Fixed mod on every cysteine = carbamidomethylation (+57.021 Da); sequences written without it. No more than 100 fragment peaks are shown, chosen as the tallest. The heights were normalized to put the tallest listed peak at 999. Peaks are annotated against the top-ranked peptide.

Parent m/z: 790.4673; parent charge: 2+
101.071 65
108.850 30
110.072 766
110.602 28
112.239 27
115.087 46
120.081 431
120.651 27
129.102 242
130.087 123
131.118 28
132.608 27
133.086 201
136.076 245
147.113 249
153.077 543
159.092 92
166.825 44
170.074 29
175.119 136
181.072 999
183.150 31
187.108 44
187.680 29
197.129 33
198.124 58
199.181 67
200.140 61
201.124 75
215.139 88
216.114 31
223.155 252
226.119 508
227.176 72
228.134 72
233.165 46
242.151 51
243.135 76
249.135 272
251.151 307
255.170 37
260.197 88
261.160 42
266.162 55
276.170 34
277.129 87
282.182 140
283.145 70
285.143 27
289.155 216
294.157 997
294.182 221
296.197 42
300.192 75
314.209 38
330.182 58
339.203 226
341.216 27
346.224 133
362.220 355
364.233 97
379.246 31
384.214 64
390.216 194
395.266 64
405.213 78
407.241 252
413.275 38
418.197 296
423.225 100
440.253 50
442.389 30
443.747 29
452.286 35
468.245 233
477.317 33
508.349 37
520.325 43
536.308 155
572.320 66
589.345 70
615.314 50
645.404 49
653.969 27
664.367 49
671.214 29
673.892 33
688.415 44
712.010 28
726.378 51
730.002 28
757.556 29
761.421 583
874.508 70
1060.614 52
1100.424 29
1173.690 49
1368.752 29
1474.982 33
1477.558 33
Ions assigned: 147.113 y1+ +K, 294.182 y2+ +F, 423.225 y3+ +E, 536.308 y4+ +L, 664.367 y5+ +Q, 761.421 y6+ +P, 874.508 y7+ +L, 1060.614 y9+ +SV, 1173.690 y10+ +L, 181.072 b1+ +(carb)-H, 294.157 b2+ +L, 407.241 b3+ +L, 520.325 b4+ +L, 129.102 y1-H2O+, 130.087 y1-NH3+, 276.170 y2-H2O+, 405.213 y3-H2O+, 589.345 b5-H2O+, 688.415 b6-H2O+, 153.077 a1+, 266.162 a2+, 379.246 a3+, 187.108 internal SV, 198.124 internal PQ-CO, 199.181 internal LL-CO, 201.124 internal LS, 215.139 internal LE-CO, 226.119 internal PQ, 227.176 internal LL, 242.151 internal QL, 243.135 internal LE, 282.182 internal LSV-H2O, 296.197 internal LLS-H2O, 300.192 internal LSV, 314.209 internal LLS, 339.203 internal LPQ, 413.275 internal LLSV, 452.286 internal LPQL, 468.245 internal PQLE, 615.314 internal PQLEF, 101.071 Imm-Q, 110.072 Imm-H, 120.081 Imm-F
Possible peptides:
  (carb)-HLLLSVLPQLEFK [secure]
Mods: carbamylation on the N-terminus
Formula: C75H122N18O19
Calculated mass: 1578.9134 Da
Precursor error: +4.2 ppm
From protein: Sister chromatid cohesion protein PDS5 homolog B (PDS5B, Q9NTI5)
Residues: 268-280
Species: Homo sapiens
Order not shown by the fragments: S5-V6

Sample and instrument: The sample analysed here came from Homo sapiens. Sample conditions: clinical group: histologically normal; time: adult; material: monocytes; extract: basic reversed-phase peptide fractionation; method: basic reversed-phase fractionation, LTQ Orbitrap Velos; fraction: 03. Fragmentation was carried out by HCD.